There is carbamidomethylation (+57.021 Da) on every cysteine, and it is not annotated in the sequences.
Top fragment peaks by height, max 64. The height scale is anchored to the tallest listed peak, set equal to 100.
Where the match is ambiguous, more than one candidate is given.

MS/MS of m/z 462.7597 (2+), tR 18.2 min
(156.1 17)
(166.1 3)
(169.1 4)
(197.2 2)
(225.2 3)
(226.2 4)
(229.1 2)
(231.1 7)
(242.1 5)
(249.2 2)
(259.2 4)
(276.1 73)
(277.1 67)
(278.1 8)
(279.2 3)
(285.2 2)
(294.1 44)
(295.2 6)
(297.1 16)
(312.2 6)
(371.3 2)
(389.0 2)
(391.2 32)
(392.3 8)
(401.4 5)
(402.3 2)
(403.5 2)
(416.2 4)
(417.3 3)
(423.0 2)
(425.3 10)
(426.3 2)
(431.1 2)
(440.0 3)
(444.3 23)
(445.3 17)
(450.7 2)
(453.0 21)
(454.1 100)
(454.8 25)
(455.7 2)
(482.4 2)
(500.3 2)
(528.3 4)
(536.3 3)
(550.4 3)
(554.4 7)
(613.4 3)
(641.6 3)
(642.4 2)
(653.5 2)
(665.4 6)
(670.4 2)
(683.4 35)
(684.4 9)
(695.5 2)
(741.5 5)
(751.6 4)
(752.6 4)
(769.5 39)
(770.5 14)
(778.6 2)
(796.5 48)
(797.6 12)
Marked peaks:
y1 +H	156.1
y3 +GV	312.2
y4 +L	425.3
y5 +E	554.4
y6 +E	683.4
y7 +L	796.5
b3 +KLE	371.3
b4 +E	500.3
b5 +L	613.4
b6 +G	670.4
b7 +V	769.5
y3-H2O	294.1
y5-H2O	536.3
y6-H2O	665.4
b2-NH3	225.2
a7	741.5
precursor-H2O(2+)	454.1
y4 iso1	426.3
y6 iso1	684.4
b7 iso1	770.5
y7 iso1	797.6
Candidate: KLEELGVH, secure
Taxon: Bacillus subtilis | Measured neutral mass: 923.505 Da | Termini: one end was not made by the enzyme

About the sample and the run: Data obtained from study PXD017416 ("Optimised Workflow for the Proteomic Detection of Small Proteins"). The sample under study is from Bacillus subtilis subsp. subtilis str. 168. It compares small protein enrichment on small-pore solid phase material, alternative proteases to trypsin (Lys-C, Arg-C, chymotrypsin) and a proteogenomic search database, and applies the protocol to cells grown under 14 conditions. Recorded for this sample: strain: 168 trp+; material: cells (intracellular proteins); extract: Arg-C digest; method: LTQ Orbitrap Elite, CID. The digest was prepared with trypsin. Fragmentation: CID. Fragments were measured at unit resolution, so match them within 0.5 m/z.